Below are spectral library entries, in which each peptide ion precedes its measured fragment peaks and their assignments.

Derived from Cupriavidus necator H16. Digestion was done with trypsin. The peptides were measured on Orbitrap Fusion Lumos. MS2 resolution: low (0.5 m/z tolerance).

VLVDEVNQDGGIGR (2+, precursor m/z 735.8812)
136.0 ... 53
152.0 ... 46
185.1 ... 45 a2
213.1 ... 56 b2
232.0 ... 25 y2
400.1 ... 24
406.3 ... 28
433.1 ... 21
441.6 ... 22
497.3 ... 25
523.2 ... 30 y10++
533.0 ... 35
539.1 ... 29 b5-NH3
559.1 ... 22
574.1 ... 39 y6
601.6 ... 20
607.7 ... 27
629.5 ... 28
632.0 ... 28
636.3 ... 25
646.2 ... 22
649.5 ... 21
653.5 ... 28
654.6 ... 21
659.1 ... 21
665.3 ... 24
697.2 ... 31
811.7 ... 20
816.3 ... 100 y8
817.3 ... 21 y8 M+1
837.2 ... 22
876.2 ... 23
915.2 ... 42 y9
930.3 ... 44
1044.4 ... 59 y10
1127.4 ... 26
1159.5 ... 79 y11
1160.4 ... 24 y11 M+1
1169.6 ... 23
1258.4 ... 73 y12
Confidence: high

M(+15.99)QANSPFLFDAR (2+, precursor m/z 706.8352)
128.9 ... 15
136.0 ... 15
165.0 ... 47
181.1 ... 17
187.1 ... 18
238.0 ... 16
246.1 ... 82 y2
255.0 ... 17
259.1 ... 26 b2-NH3
276.0 ... 75 b2
283.1 ... 15
330.0 ... 23 b3-NH3
347.1 ... 52 b3
361.0 ... 28 y3
397.2 ... 19
461.0 ... 18 b4
480.8 ... 15
484.3 ... 32
484.7 ... 20
502.1 ... 19
508.1 ... 36 y4
518.7 ... 17
525.9 ... 17
531.8 ... 17
548.1 ... 15 b5
550.9 ... 20
601.7 ... 15
608.8 ... 22
621.2 ... 29 y5
627.1 ... 17 b6-H2O
660.6 ... 16
865.3 ... 73 y7
952.4 ... 23 y8
997.4 ... 39
1049.4 ... 25 y9-NH3
1066.4 ... 69 y9
1067.3 ... 15 y9 M+1
1137.4 ... 100 y10
1137.8 ... 15
1138.6 ... 27
Confidence: high

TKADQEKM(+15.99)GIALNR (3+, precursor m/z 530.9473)
129.0 ... 100
230.1 ... 72 b2
315.0 ... 31
392.7 ... 47
399.1 ... 25 b4-NH3
402.1 ... 25 y3
413.0 ... 28
426.7 ... 24
433.0 ... 29
442.8 ... 35
450.8 ... 26
459.6 ... 39 y8++
473.2 ... 88 y4
512.7 ... 35
521.9 ... 25
556.1 ... 26
560.2 ... 30 b10++
586.4 ... 25 y5 or b11-H2O++
633.3 ... 31
637.1 ... 24 y11-H2O++ or y11-NH3++
643.3 ... 47 y6
644.2 ... 51
646.2 ... 39 y11++
649.7 ... 35
656.2 ... 28 b6-NH3
658.4 ... 29
675.2 ... 44
681.2 ... 76 y12++
681.7 ... 67
714.0 ... 26
726.2 ... 37
746.4 ... 58
776.2 ... 32
790.2 ... 39 y7
801.4 ... 50 b7
875.3 ... 28
891.2 ... 58
948.1 ... 38
948.5 ... 43 b8
962.3 ... 32
Confidence: high